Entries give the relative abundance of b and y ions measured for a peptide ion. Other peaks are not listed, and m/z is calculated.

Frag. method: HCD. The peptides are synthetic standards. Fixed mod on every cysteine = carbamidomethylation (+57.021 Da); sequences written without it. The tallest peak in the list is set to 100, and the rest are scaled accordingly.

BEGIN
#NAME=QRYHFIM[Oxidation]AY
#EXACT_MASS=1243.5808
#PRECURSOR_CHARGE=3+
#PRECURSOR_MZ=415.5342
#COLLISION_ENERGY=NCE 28
#MZ,I(rel),label
182.081,38,y1
253.118,5,y2
285.167,1,b2
293.148,9,b4++
366.682,39,b5++
423.224,69,b6++
448.230,1,b3
496.742,100,b7++
532.261,16,b8++
585.289,21,b4
660.306,4,y5
732.358,15,b5
845.442,6,b6
END

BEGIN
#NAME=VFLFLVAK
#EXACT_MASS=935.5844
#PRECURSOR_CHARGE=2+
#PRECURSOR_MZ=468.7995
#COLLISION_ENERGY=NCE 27
#MZ,I(rel),label
147.113,17,y1
218.150,19,y2
247.144,50,b2
507.297,13,b4
577.371,36,y5
690.455,100,y6
837.523,42,y7
END

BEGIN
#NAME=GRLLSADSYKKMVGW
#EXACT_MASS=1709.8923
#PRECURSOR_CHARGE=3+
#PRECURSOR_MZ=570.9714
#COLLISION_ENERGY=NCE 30
#MZ,I(rel),label
205.097,59,y1
214.130,8,b2
262.119,81,y2
264.169,2,b5++
299.687,3,b6++
327.214,5,b3
357.201,6,b7++
361.187,6,y3
374.712,9,y6++
400.717,5,b8++
440.298,17,b4
456.244,15,y7++
482.248,1,b9++
492.228,2,y4
499.760,84,y8++
527.330,20,b5
546.296,5,b10++
557.273,11,y9++
592.792,4,y10++
598.367,25,b6
610.343,30,b11++
620.323,23,y5
636.308,7,y11++
675.864,43,b12++
692.850,4,y12++
713.394,100,b7
725.398,73,b13++
748.417,27,y6
753.909,75,b14++
800.426,28,b8
911.481,8,y7
963.489,20,b9
998.513,4,y8
1091.584,9,b10
1113.540,3,y9
1219.679,1,b11
END

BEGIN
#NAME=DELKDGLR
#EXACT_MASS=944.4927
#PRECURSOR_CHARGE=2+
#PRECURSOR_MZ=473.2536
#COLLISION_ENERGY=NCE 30
#MZ,I(rel),label
175.119,19,y1
245.077,86,b2
288.203,2,y2
294.677,19,y5++
345.224,67,y3
351.219,60,y6++
358.161,4,b3
415.740,14,y7++
460.251,99,y4
486.256,1,b4
588.346,100,y5
601.283,8,b5
658.304,1,b6
701.430,59,y6
771.388,2,b7
END

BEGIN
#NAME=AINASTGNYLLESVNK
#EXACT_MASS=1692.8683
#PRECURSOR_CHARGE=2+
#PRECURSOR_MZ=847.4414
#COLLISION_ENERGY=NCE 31
#MZ,I(rel),label
147.113,23,y1
185.128,45,b2
261.156,37,y2
299.171,100,b3
360.224,12,y3
370.208,30,b4
447.256,53,y4
457.241,7,b5
540.290,7,y9++
558.288,7,b6
576.299,37,y5
689.383,45,y6
802.467,36,y7
892.416,7,b9
965.530,23,y8
1005.500,6,b10
1079.573,13,y9
1136.595,62,y10
1237.642,51,y11
1324.674,77,y12
1395.711,32,y13
1509.754,18,y14
END

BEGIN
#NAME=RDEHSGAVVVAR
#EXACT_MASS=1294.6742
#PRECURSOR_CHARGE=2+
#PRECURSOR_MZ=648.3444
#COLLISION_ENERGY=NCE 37
#MZ,I(rel),label
175.119,100,y1
246.156,11,y2
272.135,29,b2
341.649,9,b6++
345.224,8,y3
377.167,61,b7++
401.178,27,b3
426.702,89,b8++
448.259,12,y9++
476.236,37,b9++
561.289,6,b11++
570.294,5,y11++
671.420,26,y7
753.327,11,b7
758.452,37,y8
852.396,26,b8
895.511,40,y9
951.464,23,b9
1024.553,33,y10
1050.533,11,b10
1121.570,31,b11
1139.580,26,y11
END

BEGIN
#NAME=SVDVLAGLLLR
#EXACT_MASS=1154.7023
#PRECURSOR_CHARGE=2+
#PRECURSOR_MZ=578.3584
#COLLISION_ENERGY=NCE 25
#MZ,I(rel),label
175.119,7,y1
187.108,40,b2
288.203,10,y2
302.135,54,b3
378.261,3,y7++
401.203,41,b4
401.287,12,y3
427.795,1,y8++
485.308,1,y9++
514.287,18,b5
514.371,8,y4
571.393,86,y5
585.324,10,b6
642.430,100,y6
755.514,86,y7
854.582,16,y8
868.514,2,b9
969.609,68,y9
981.598,1,b10
END

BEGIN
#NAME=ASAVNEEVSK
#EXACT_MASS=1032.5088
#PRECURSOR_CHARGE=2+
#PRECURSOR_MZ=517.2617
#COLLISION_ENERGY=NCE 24
#MZ,I(rel),label
147.113,6,y1
159.076,38,b2
230.114,16,b3
234.145,14,y2
329.182,22,b4
333.213,7,y3
353.174,1,y6++
402.709,8,y7++
438.227,27,y8++
443.225,2,b5
462.256,7,y4
481.743,21,y9++
572.267,2,b6
591.298,13,y5
701.310,2,b7
705.341,100,y6
800.378,2,b8
804.410,52,y7
875.447,53,y8
962.479,8,y9
END